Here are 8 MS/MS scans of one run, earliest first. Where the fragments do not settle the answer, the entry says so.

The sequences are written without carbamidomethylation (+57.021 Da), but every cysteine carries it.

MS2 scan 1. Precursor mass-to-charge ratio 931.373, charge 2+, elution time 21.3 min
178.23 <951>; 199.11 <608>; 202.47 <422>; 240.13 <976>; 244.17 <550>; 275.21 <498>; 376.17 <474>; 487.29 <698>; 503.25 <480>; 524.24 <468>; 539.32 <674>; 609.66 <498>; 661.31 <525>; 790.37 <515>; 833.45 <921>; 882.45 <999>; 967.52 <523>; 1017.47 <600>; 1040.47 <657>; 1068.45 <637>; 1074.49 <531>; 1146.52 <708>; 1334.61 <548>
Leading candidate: S[Phospho]ASSDTSEELNSQDSPK (low, 55%) or SAS[Phospho]SDTSEELNSQDSPK (very low, 25%) or SASS[Phospho]DTSEELNSQDSPK (very low, 10%)
Same sequence; the site is what is uncertain.
Annotated peaks (top candidate): y2 244.17, y6 661.31, y9 1017.47, y10 1146.52, y12 1334.61

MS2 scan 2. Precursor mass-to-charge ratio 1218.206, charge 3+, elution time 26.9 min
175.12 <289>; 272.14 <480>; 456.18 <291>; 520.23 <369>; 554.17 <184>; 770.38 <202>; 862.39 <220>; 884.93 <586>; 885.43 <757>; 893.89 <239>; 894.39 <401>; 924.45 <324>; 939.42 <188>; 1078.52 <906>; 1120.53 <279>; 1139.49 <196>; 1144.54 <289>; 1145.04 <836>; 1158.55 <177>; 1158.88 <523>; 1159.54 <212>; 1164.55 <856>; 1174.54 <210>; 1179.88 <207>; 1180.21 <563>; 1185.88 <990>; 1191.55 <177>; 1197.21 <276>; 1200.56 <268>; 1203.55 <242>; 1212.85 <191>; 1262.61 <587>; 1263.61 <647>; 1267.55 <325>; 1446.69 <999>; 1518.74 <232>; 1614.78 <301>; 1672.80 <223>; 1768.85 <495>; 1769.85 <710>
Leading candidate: RDS[Phospho]DM[Oxidation]ASHIQQPGGHGNPGPAPSPSPGPGPGPGASER (moderate, 75%) or RDSDM[Oxidation]AS[Phospho]HIQQPGGHGNPGPAPSPSPGPGPGPGASER (very low, 15%)
Same sequence; the site is what is uncertain.
Annotated peaks (top candidate): y1 175.12, y8 770.38, y10 924.45, y12 1078.52, y14 1262.61, y16 1446.69, y18 1614.78, y20 1768.85, y20++ 884.93, y26++ 1144.54, b2 272.14, b4 554.17, b4-H3PO4 456.18, b10-H3PO4 1139.49, b11-H3PO4 1267.55, b17-H3PO4++ 893.89, internal-PGGHGN 520.23, y20++ iso1 885.43, b17-H3PO4++ iso1 894.39, y14 iso1 1263.61, y20 iso1 1769.85

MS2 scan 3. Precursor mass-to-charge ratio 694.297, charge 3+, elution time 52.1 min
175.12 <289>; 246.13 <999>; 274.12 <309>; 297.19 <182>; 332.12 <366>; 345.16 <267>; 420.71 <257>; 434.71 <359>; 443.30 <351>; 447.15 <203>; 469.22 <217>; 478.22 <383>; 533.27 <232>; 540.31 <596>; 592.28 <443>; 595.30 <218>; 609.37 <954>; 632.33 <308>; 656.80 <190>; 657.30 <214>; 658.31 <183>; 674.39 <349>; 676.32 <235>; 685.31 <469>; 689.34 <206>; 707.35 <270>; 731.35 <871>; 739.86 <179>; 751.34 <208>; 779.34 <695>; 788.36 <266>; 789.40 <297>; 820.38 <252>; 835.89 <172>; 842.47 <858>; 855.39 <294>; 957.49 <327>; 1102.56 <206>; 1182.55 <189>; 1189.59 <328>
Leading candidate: CLACTGMSMS[Phospho]LDGQSVKR (moderate, 80%) or none of these (very low, 20%)
Annotated peaks: y1 175.12, y6 674.39, b2 274.12, b3 345.16, y10-H3PO4 1102.56, y10-H2O 1182.55, y11-H3PO4 1189.59, y11-H3PO4++ 595.30, y13-H3PO4++ 689.34, y14-H3PO4++ 739.86, y16-H3PO4++ 855.39, a2 246.13

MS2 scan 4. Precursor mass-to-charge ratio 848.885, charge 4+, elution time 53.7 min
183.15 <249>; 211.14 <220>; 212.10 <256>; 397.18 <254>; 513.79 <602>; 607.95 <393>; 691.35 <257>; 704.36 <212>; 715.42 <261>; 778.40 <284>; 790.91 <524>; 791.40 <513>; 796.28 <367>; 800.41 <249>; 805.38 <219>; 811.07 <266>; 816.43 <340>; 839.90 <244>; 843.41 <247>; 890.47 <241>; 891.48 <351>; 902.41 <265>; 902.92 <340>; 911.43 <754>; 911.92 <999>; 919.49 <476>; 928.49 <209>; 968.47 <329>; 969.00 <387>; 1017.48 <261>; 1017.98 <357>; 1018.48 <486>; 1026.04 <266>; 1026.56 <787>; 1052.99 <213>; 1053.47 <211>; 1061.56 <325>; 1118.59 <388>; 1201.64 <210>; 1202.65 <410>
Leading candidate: SSS[Phospho]PTSHWKPLAPDPSDDEHDPVDSISRPR (very low, 30%) or SS[Phospho]SPTSHWKPLAPDPSDDEHDPVDSISRPR (very low, 10%) or SSSPTS[Phospho]HWKPLAPDPSDDEHDPVDSISRPR (very low, 10%) or S[Phospho]SSPTSHWKPLAPDPSDDEHDPVDSISRPR (very low, 10%) or none of these (low, 40%)
Same sequence; the site is what is uncertain.
Annotated peaks (top candidate): y6 715.42, y9++ 513.79, y12++ 704.36, y16++ 911.43, y16+++ 607.95, y18++ 1017.48, y19++ 1052.99, y28++++ 805.38, y16-H2O++ 902.41, y16-NH3++ 902.92, y16++ iso1 911.92, y18++ iso1 1017.98, y18++ iso2 1018.48

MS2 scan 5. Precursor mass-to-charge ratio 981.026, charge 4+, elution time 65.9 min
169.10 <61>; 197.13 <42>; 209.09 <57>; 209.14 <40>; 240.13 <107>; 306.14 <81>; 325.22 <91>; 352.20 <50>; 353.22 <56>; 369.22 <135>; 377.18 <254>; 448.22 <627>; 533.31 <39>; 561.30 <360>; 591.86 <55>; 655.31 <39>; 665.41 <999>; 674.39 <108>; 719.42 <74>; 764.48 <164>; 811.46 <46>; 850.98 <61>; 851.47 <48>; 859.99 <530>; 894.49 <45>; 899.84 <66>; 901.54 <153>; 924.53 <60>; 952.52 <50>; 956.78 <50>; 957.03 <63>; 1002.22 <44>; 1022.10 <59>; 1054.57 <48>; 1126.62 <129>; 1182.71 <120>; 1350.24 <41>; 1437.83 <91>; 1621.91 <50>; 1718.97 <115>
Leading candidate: [Gln->pyro-Glu]-QPPAALIKPASS[Phospho]PPSQSASPVKPPSPGTPALHVPAKPPR (low, 45%) or [Gln->pyro-Glu]-QPPAALIKPASSPPSQSAS[Phospho]PVKPPSPGTPALHVPAKPPR (very low, 20%) or [Gln->pyro-Glu]-QPPAALIKPAS[Phospho]SPPSQSASPVKPPSPGTPALHVPAKPPR (very low, 15%) or none of these (very low, 20%)
Same sequence; the site is what is uncertain.
Annotated peaks (top candidate): y3 369.22, y6 665.41, y7 764.48, y8 901.54, y11 1182.71, y11++ 591.86, y14 1437.83, y14++ 719.42, y16 1621.91, y16++ 811.46, y17 1718.97, y17++ 859.99, y20++ 1022.10, y27+++ 899.84, b2 209.09, b3 306.14, b4 377.18, b5 448.22, b6 561.30, b7 674.39, y3-NH3 352.20, y17-H2O++ 850.98, y17-NH3++ 851.47, b12-H3PO4 1126.62, a6 533.31, internal-PA 169.10, internal-PV 197.13, internal-PAA 240.13, internal-PVK 325.22, internal-PAAL 353.22

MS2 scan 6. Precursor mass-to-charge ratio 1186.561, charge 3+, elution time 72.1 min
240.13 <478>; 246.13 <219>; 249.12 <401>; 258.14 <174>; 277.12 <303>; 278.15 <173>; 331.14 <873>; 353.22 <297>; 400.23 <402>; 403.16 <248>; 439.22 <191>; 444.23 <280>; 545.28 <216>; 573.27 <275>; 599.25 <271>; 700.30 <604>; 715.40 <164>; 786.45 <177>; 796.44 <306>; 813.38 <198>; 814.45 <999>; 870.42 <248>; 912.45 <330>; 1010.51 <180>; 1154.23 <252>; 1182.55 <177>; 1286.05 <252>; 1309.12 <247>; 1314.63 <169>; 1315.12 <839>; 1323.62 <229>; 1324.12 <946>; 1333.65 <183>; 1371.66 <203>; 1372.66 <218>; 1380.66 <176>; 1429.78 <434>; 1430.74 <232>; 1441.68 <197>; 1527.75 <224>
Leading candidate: GLCLEKLPVS[Phospho]SSTSNLHVDREQDVITCYEK (very low, 20%) or GLCLEKLPVSSSTS[Phospho]NLHVDREQDVITCYEK (very low, 20%) or GLCLEKLPVSS[Phospho]STSNLHVDREQDVITCYEK (very low, 20%) or GLCLEKLPVSSS[Phospho]TSNLHVDREQDVITCYEK (very low, 20%) or none of these (very low, 20%)
Same sequence; the site is what is uncertain.
Annotated peaks (top candidate): y3 439.22, y4 599.25, y5 700.30, y6 813.38, y7 912.45, b3 331.14, b4 444.23, b5 573.27, b7 814.45, b23++ 1323.62, y2-H2O 258.14, y20-NH3++ 1182.55, b7-H2O 796.44, b19-H3PO4++ 1010.51, a5 545.28, a7 786.45, internal-CLE 403.16

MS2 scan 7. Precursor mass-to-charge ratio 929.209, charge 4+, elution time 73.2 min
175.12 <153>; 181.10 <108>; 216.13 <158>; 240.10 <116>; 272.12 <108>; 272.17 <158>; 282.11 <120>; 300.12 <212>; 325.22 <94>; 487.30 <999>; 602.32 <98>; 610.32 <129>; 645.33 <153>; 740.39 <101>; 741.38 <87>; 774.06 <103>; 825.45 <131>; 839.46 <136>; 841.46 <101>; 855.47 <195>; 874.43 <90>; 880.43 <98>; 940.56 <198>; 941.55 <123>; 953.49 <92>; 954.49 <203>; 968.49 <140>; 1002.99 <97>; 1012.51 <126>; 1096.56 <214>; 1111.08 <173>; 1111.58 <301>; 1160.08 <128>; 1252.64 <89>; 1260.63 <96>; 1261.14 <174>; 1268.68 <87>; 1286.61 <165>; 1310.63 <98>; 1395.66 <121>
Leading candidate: DGVSKPVGVEQPSDPTVQDALLDQMS[Phospho]PKLDPSKR (high, 85%) or none of these (very low, 15%)
Residues the ladder does not order: D1-V3, S4-G8, P12-D14, P15-S26, P27-L29, P31-K33
Annotated peaks: y1 175.12, y4 487.30, y5 602.32, y8 940.56, y20++ 1160.08, b3 272.12, b8 740.39, b9 839.46, b10 968.49, b11 1096.56, b14 1395.66, y11-H3PO4 1268.68, y20-H3PO4++ 1111.08, y23-H3PO4++ 1260.63, internal-SK 216.13, internal-PSD-H2O 282.11, internal-PSD 300.12, internal-KPV 325.22, internal-PVGVEQ 610.32, y20-H3PO4++ iso1 1111.58

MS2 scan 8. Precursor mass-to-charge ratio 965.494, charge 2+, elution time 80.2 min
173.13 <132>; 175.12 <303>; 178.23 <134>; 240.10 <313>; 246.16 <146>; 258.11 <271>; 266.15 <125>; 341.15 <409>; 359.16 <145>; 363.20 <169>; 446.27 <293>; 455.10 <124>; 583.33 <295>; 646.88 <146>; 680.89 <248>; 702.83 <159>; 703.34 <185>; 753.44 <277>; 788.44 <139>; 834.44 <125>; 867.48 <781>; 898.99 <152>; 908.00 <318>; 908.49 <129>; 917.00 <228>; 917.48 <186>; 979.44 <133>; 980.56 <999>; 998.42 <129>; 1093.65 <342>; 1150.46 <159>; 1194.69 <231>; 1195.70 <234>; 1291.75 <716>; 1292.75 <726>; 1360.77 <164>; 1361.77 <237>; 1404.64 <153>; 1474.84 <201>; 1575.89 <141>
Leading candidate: EQTLS[Phospho]PTIINGLHSIAR (very high, 99%)
Residues the ladder does not order: E1-Q2, L4-S5, G11-L12, S14-I15
Annotated peaks: y1 175.12, y2 246.16, y4 446.27, y5 583.33, y7 753.44, y8 867.48, y9 980.56, y10 1093.65, y11 1194.69, y12 1291.75, b2 258.11, b3 359.16, y13-H3PO4 1360.77, y13-H3PO4++ 680.89, b2-H2O 240.10, b3-H2O 341.15, y11 iso1 1195.70, y12 iso1 1292.75, y13-H3PO4 iso1 1361.77

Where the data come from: Biological source: Mus musculus. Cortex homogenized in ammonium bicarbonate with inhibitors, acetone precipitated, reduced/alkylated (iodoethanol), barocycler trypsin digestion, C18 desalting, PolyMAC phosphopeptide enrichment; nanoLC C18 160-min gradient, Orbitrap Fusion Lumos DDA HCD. Protease used: trypsin. These are HCD spectra acquired on Orbitrap Fusion Lumos.